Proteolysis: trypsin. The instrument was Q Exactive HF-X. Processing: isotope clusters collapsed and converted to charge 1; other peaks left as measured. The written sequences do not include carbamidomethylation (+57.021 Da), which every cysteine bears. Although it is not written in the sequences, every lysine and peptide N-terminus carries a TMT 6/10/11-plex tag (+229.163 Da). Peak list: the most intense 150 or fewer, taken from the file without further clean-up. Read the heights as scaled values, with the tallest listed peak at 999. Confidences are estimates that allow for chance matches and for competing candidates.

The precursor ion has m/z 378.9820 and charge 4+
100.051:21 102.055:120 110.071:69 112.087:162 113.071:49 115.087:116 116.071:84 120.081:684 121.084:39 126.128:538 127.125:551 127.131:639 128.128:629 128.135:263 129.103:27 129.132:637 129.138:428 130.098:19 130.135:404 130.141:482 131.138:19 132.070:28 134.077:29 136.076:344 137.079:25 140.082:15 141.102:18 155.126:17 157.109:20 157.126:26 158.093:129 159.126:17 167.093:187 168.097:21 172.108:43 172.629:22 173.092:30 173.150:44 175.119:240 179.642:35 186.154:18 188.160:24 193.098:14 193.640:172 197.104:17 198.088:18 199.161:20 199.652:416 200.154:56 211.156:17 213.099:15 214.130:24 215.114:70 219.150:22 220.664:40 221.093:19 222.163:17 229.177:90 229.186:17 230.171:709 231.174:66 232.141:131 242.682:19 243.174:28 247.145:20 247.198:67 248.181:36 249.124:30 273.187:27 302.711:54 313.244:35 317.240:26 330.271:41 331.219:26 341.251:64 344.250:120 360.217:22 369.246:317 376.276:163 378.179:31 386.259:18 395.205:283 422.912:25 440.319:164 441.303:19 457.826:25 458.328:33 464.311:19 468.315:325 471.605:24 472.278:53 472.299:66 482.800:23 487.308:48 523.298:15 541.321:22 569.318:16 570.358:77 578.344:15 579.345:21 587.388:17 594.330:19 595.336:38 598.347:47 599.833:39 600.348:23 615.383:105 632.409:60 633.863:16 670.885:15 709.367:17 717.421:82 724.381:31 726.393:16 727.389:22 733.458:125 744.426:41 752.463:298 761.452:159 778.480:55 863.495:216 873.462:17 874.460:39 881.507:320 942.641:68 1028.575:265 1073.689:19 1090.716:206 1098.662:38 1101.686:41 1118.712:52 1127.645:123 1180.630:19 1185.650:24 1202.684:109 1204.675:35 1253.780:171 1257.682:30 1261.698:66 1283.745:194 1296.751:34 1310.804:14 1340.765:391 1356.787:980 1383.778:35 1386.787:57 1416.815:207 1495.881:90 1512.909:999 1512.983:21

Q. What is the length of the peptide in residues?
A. The peptide has 8 residues.

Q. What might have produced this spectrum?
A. RVFEKYGR
Confidence in the match: firm
Also possible: n/a

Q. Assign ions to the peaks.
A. [(1512.909, "precursor"), (230.171, "cleaved tag"), (120.081, "immonium F"), (127.131, "tag reporter"), (129.132, "tag reporter"), (128.128, "tag reporter"), (127.125, "tag reporter"), (126.128, "tag reporter"), (130.141, "tag reporter"), (129.138, "tag reporter"), (130.135, "tag reporter"), (136.076, "immonium Y"), (468.315, "b2-NH3"), (881.507, "y5"), (752.463, "y4"), (395.205, "y3"), (1028.575, "y6"), (128.135, "tag reporter"), (175.119, "y1"), (863.495, "y5-H2O"), (1090.716, "a5"), (193.640, "b1 2+"), (112.087, "immonium R-NH3"), (761.452, "b4"), (232.141, "y2"), (158.093, "y1-NH3"), (733.458, "a4"), (1127.645, "y7"), (102.055, "immonium E"), (615.383, "b3-NH3"), (215.114, "y2-NH3"), (231.174, "cleaved tag isotope"), (632.409, "b3"), (1118.712, "b5"), (1101.686, "b5-NH3"), (744.426, "b4-NH3"), (121.084, "immonium F isotope"), (243.174, "b2 2+"), (137.079, "immonium Y isotope"), (214.130, "y2-H2O"), (157.109, "y1-H2O"), (131.138, "tag reporter")]

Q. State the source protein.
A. Serine/arginine-rich splicing factor 2 (SRSF2, Q01130), residues 32 to 39; number of other genes with the same peptide: 1.

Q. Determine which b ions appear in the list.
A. b1, b2, b3, b4 and b5.

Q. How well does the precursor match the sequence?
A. Calculated m/z: 378.9817; error: +0.7 ppm.